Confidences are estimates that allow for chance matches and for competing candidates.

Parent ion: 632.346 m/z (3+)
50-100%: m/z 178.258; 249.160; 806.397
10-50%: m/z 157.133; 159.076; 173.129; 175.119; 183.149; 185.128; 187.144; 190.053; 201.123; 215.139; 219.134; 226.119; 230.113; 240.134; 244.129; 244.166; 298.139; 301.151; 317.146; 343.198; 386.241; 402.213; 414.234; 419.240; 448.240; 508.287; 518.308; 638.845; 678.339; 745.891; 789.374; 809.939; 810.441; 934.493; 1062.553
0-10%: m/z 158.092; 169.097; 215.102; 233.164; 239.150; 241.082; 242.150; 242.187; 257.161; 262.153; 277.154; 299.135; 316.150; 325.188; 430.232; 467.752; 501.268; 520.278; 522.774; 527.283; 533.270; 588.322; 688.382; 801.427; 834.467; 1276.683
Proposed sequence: YLKDVTLQKQC(+57.02)VPFR
Probability correct: 99%
Matched intensity: 58%; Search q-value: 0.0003; From protein: Large ribosomal subunit protein uL22 (RPL17, P18621); Neutral mass: 1894.016 Da
Peaks accounted for:
mz,ion
249.160,a2+
806.397,y6+
419.240,y3+
678.339,y5+
175.119,y1+
934.493,y7+
810.441,y13++ M+1
1062.553,y8+
809.939,y13++
745.891,y12++
215.139,TL internal
201.123,VT internal
173.129,VT-CO internal
343.198,KDV internal
518.308,y4+
638.845,y10++
402.213,y3-NH3+
298.139,DVT-H2O internal
187.144,TL-CO internal
244.129,KD internal
789.374,y6-NH3+
277.154,b2+
588.322,y9++
801.427,y13-NH3++
688.382,y11++
316.150,DVT internal
1276.683,y10+
257.161,QK internal
242.150,LQ internal
215.102,DV internal
520.278,b4+
242.187,LK internal
158.092,y1-NH3+
467.752,y7++

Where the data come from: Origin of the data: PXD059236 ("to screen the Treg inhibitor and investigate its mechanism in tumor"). The sample derives from Homo sapiens. Sample conditions: strain: HEK293T expressing RUNX1-Clu-Myc; genotype: overexpression of RUNX1-Clu-Myc; treatment: MG132 then Lanatoside C; dose: MG132 5 µM; time: MG132 1 h, then Lanatoside C 6 h. Digestion enzyme: trypsin. Data were collected with HCD fragmentation on Orbitrap Fusion Lumos.